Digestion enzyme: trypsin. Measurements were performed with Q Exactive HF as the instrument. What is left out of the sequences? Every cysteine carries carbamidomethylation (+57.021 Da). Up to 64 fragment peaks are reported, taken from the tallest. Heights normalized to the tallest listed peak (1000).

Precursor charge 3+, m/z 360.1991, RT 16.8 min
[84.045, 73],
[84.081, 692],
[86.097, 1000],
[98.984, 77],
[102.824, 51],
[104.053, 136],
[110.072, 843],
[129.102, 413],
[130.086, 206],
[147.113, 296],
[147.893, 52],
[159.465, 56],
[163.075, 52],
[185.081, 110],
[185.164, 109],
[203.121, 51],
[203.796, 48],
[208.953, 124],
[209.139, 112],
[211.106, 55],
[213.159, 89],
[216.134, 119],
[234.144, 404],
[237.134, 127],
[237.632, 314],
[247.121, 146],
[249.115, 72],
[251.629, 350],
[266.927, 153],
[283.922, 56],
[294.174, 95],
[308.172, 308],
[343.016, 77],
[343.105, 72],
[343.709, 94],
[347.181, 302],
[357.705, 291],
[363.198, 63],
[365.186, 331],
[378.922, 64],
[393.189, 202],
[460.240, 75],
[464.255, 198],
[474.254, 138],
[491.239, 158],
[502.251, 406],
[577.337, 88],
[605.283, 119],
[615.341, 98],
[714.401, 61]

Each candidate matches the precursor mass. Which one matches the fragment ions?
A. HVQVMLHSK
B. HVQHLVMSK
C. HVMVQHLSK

Answer: B
Matched b and y ions per candidate: 7 for A, 12 for B and 3 for C.

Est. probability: 0.99
Explained peaks:
86.097	L/I immonium
110.072	H immonium
84.081	K-NH3 immonium
129.102	y(1)-H2O
502.251	b(4)
234.144	y(2)
251.629	b(4)²⁺
365.186	y(3)
308.172	b(5)²⁺
347.181	b(3)-H2O
147.113	y(1)
357.705	b(6)²⁺
130.086	y(1)-NH3
464.255	y(4)
474.254	a(4)
104.053	M immonium
237.134	b(2)
216.134	y(2)-H2O
209.139	a(2)
185.164	int. LV-CO
615.341	b(5)
213.159	int. LV
577.337	y(5)
84.045	Q-NH3 immonium
714.401	b(6)